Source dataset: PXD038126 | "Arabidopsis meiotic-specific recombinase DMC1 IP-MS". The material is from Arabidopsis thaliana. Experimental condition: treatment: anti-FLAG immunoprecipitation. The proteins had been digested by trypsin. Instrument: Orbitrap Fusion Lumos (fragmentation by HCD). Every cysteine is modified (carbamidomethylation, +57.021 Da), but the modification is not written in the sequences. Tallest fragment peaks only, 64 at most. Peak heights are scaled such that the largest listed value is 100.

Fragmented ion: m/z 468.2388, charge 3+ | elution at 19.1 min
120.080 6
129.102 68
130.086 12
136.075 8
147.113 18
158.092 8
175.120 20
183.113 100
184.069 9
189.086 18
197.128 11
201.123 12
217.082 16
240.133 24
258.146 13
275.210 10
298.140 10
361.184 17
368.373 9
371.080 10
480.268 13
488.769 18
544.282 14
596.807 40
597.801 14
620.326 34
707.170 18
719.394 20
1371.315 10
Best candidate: [-17.0265]-QVSEEKVTDEKK 99%
Modifications: cyclisation to pyroglutamate on the N-terminus
Formula: C59H99N15O24
Calculated mass: 1401.6987 Da
Bond coverage: 7 of 11
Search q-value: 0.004
Measured neutral mass: 1401.695 Da
Order not fixed by the main ion series: Q1-V2, E5-K6, T8-E10
Annotated peaks: y1+ = 147.113 | y2+ = 275.210 | y5+ = 620.326 | y6+ = 719.394 | y8++ = 488.769 | y10++ = 596.807 | b3+ = 298.140 | y1-H2O+ = 129.102 | y1-NH3+ = 130.086 | y9-H2O++ = 544.282 | a2+ = 183.113 | int. SE-CO = 189.086 | int. VT = 201.123 | int. SE = 217.082 | int. EK-H2O = 240.133 | int. EK = 258.146